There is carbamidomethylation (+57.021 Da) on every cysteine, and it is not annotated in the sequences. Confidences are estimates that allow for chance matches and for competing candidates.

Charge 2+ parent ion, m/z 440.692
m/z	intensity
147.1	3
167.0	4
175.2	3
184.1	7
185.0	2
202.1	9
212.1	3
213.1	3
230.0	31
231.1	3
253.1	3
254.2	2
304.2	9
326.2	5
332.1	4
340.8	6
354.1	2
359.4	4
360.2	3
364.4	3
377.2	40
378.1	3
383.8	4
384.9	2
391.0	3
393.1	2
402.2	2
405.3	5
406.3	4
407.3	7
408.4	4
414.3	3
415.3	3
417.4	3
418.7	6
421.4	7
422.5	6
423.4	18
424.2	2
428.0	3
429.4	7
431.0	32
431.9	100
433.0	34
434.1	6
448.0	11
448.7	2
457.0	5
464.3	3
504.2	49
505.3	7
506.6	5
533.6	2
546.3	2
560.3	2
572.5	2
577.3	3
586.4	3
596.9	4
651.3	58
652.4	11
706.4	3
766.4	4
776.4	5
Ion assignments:
175.2,y1
304.2,y2
504.2,y4
651.3,y5
766.4,y6
230.0,b2
377.2,b3
448.0,b4
577.3,b5
212.1,b2-H2O
202.1,a2
431.9,precursor-H2O++
378.1,b3 13C
505.3,y4 13C
652.4,y5 13C
Candidates:
#1 NDFAEER [0.99]
Modified residues: none
Formula: C36H53N11O15
Calculated mass: 879.3723 Da
Intensity explained: 57%
Cleavages seen: 6 of 6
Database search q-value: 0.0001
Taxon: Trypanosoma brucei
Observed mass: 879.369 Da
Order not fixed by the main ion series: none

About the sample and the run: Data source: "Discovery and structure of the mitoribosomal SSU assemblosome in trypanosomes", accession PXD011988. The specimen is from Trypanosoma brucei brucei TREU927. Recorded for this sample: strain: TREU927; material: affinity-purified mitoribosomal small subunit assembly intermediate. The sample was digested using trypsin. MS used: LTQ Orbitrap Elite. The fragment scans are low resolution (about ±0.5 m/z).